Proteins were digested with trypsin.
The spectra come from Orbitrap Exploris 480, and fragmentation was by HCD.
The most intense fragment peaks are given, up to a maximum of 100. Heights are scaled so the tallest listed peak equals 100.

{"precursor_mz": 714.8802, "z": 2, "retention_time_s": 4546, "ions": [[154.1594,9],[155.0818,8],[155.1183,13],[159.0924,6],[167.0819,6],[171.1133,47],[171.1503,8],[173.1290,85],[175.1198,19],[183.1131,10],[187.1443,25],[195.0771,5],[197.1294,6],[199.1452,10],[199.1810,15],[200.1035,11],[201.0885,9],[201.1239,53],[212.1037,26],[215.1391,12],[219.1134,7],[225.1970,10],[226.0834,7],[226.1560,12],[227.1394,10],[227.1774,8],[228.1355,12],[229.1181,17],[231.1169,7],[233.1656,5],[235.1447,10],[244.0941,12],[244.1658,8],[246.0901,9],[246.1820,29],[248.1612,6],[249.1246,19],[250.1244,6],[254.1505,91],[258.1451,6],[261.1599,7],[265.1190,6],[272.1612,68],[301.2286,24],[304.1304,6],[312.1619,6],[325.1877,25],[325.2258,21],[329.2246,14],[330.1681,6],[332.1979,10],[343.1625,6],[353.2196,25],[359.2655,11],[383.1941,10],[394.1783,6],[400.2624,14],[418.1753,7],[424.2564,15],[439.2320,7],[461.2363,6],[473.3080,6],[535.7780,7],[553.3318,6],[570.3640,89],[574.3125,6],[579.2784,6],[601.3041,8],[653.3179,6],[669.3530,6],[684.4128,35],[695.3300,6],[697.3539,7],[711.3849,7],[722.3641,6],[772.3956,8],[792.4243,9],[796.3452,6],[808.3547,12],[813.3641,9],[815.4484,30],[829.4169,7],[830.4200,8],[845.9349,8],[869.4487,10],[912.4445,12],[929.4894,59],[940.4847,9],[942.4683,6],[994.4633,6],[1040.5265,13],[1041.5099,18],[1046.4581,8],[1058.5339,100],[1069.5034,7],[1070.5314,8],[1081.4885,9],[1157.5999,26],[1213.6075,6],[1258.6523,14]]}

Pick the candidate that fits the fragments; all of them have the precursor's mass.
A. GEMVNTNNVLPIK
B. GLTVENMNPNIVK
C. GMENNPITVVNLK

B, that is, GLTVENMNPNIVK. Tally of matched b and y ions: 0 for A, 12 for B and 1 for C.

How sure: very high
Interpreted peaks: 171.1133 = b2, 173.1290 = int TV-28, 183.1131 = int TV-18, 187.1443 = int LT-28, 197.1294 = int LT-18, 201.1239 = int TV, 212.1037 = int NP, 215.1391 = int LT, 226.0834 = int EN-18, 228.1355 = int NI, 229.1181 = int VE, 244.0941 = int EN, 244.1658 = a3, 246.0901 = int NM, 246.1820 = y2, 254.1505 = b3-18, 272.1612 = b3, 325.1877 = int PNI, 330.1681 = int TVE, 343.1625 = int VEN, 353.2196 = b4-18, 359.2655 = y3, 424.2564 = int PNIV, 439.2320 = int NPNI, 473.3080 = y4, 553.3318 = y5-17, 570.3640 = y5, 684.4128 = y6, 815.4484 = y7, 929.4894 = y8, 1040.5265 = y9-18, 1041.5099 = y9-17, 1058.5339 = y9, 1157.5999 = y10, 1258.6523 = y11